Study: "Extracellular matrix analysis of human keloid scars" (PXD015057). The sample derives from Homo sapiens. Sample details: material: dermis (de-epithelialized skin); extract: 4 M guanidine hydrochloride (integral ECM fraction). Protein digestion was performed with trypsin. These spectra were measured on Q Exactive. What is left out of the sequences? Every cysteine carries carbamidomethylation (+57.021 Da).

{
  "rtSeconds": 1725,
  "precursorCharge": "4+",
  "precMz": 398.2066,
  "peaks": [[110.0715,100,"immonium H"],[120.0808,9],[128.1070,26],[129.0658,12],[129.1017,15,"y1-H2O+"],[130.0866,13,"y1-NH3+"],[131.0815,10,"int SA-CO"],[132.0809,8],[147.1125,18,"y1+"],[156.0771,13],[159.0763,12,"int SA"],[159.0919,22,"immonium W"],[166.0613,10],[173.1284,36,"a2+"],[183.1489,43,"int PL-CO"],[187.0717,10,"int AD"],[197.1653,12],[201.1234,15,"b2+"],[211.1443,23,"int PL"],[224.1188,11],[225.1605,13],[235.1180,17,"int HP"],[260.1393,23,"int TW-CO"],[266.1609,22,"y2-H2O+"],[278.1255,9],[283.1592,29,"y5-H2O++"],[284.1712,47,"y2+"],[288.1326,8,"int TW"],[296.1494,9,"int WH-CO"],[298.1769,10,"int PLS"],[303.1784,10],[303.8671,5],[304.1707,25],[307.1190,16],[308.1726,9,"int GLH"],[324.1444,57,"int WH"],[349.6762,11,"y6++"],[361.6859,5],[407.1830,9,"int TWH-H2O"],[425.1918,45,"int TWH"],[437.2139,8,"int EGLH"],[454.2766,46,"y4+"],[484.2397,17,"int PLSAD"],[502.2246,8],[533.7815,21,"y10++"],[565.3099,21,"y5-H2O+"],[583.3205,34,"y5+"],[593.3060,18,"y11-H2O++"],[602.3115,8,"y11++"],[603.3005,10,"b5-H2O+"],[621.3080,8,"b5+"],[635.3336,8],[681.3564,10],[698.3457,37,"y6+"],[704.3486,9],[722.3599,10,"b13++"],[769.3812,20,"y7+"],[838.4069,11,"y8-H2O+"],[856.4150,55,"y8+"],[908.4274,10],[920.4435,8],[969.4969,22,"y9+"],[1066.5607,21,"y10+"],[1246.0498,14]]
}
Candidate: VTWHPLSADEGLHK, probability 99%
Chemical formula: C72H108N20O21
Monoisotopic mass: 1588.7998 Da
Mass error: -1.6 ppm
Matched intensity: 80%
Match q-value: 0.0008
Taxon: Homo sapiens